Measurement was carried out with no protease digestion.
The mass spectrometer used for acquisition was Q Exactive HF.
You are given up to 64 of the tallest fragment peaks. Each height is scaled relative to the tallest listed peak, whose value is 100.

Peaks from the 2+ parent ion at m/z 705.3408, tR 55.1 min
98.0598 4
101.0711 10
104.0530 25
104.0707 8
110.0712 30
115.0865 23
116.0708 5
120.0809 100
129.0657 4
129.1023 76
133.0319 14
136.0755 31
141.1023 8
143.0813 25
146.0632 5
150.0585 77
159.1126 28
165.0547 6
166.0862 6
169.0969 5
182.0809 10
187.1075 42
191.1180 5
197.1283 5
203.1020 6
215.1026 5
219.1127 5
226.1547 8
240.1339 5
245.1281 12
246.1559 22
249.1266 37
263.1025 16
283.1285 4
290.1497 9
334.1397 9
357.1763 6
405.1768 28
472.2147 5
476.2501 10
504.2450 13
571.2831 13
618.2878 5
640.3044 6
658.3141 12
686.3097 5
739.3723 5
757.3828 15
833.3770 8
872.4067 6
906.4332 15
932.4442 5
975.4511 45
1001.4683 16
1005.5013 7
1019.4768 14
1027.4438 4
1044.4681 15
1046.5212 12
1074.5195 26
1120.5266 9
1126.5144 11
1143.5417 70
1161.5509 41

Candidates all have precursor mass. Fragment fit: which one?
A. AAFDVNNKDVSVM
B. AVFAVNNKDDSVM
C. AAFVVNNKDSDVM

A
b and y ions matched to peaks: 13 for A, 4 for B and 7 for C.

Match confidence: secure, 99%
Ions assigned: y1 at 150.0585, y2 at 249.1266, y8 at 906.4332, y9 at 1005.5013, y10 at 1120.5266, b2 at 143.0813, b3 at 290.1497, b4 at 405.1768, b5 at 504.2450, b6 at 618.2878, b9 at 975.4511, b10 at 1074.5195, b11 at 1161.5509, b11-H2O at 1143.5417, a2 at 115.0865, a5 at 476.2501, a10 at 1046.5212, int VS-CO at 159.1126, int VS-H2O at 169.0969, int VS at 187.1075, int AF-CO at 191.1180, int DV at 215.1026, int AF at 219.1127, int FD at 263.1025, int AFD at 334.1397, int NNKD at 472.2147, immonium M at 104.0530, immonium F at 120.0809